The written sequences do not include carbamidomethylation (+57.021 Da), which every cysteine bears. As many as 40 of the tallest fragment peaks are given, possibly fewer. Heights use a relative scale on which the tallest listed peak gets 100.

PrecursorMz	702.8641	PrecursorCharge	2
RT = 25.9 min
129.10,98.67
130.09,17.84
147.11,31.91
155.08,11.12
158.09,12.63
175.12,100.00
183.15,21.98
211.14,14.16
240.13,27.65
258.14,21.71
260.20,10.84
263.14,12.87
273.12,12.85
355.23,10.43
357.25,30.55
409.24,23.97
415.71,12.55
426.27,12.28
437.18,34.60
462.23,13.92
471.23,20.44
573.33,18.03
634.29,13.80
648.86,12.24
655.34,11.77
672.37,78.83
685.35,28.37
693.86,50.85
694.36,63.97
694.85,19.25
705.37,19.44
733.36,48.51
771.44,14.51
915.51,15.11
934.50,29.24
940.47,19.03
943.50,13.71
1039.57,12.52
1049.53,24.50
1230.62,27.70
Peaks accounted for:
- y1, 175.12
- y4, 462.23
- y6, 672.37
- y7, 771.44
- y8, 934.50
- y9, 1049.53
- b4, 471.23
- b5, 634.29
- b6, 733.36
- b7²⁺, 415.71
- b8, 943.50
- b11, 1230.62
- y1-NH3, 158.09
- y2-NH3, 273.12
- y6-NH3, 655.34
- a6, 705.37
- a8, 915.51
- precursor-H2O²⁺, 693.86
- precursor-NH3²⁺, 694.36
- internal PI-CO, 183.15
- internal PI, 211.14
- internal YV, 263.14
Candidate peptides:
1) QARDYVPIATDR | 0.99
Modifications: none; Chemical formula: C60H97N19O20; Mass error: -1.5 ppm; Share of listed intensity explained: 59%; Observed mass: 1403.714 Da

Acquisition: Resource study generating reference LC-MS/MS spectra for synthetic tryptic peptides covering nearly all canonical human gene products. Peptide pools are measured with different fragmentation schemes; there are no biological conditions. Experimental condition: run type: standard. Note that fragmentation was by HCD. Material: synthetic peptides.